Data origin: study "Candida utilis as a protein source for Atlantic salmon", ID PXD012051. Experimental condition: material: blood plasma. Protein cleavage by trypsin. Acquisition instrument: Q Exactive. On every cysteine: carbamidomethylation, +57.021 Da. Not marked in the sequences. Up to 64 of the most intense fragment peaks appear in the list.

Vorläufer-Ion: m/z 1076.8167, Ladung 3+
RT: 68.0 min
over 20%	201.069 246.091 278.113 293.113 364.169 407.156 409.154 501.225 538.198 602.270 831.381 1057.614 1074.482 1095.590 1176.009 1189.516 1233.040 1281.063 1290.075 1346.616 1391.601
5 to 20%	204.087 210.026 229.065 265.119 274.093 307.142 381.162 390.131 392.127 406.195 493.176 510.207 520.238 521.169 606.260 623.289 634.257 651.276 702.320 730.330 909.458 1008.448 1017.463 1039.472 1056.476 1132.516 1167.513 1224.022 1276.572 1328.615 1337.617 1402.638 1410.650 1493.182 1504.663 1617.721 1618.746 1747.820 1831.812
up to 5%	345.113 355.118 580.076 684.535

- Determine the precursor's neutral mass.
  3227.428 Da, from (m/z − 1.00728) × 3.

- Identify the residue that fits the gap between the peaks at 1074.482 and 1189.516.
  The observed gap, 115.034, agrees with the residue mass of asparagine (N) with deamidation, 115.027.

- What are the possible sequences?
  MNYELLDSNARPTATCTTN(deam)GWTQTHGCK (confidence 90%)

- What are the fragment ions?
  307.142 y2+
364.169 y3+
501.225 y4+
602.270 y5+
730.330 y6+
831.381 y7+
1017.463 y8+
1074.482 y9+
1189.516 y10+
1391.601 y12+
1039.472 y18++
1233.040 y22++
1410.650 y25++
246.091 b2+
409.154 b3+
538.198 b4+
651.276 b5+
1056.476 y9-H2O+
1224.022 y22-H2O++
1281.063 y23-NH3++
1337.617 y24-NH3++
229.065 b2-NH3+
392.127 b3-NH3+
521.169 b4-NH3+
634.257 b5-NH3+
381.162 a3+
623.289 a5+
265.119 int. YE-CO
278.113 int. NY
293.113 int. YE
355.118 int. HGC
406.195 int. YEL
407.156 int. NYE
520.238 int. NYEL